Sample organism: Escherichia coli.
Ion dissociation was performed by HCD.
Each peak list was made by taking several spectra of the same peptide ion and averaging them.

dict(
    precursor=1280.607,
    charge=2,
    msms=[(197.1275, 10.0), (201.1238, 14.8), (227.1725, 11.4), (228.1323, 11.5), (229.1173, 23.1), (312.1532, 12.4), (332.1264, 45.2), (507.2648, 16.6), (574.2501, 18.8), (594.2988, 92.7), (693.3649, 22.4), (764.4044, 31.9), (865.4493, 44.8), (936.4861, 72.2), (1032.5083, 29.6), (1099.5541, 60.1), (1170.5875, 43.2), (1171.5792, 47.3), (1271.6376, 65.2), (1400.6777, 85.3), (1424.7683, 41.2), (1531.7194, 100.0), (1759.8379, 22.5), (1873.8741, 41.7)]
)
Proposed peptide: VECLELDNLMETAYATAVSANFR
How sure: near certain, 99%
Chemical formula: C110H174N28O38S2
Theoretical neutral mass: 2559.1985 Da
Share of listed intensity explained: 87%
Species: Escherichia coli
Matched peaks:
a2: 201.1238
internal NL: 228.1323
b2: 229.1173
b3: 332.1264
y4: 507.2648
b5: 574.2501
y5: 594.2988
y6: 693.3649
y7: 764.4044
y8: 865.4493
y9: 936.4861
y10: 1099.5541
y11: 1170.5875
y11 13C: 1171.5792
y12: 1271.6376
y13: 1400.6777
y14: 1531.7194
y17: 1873.8741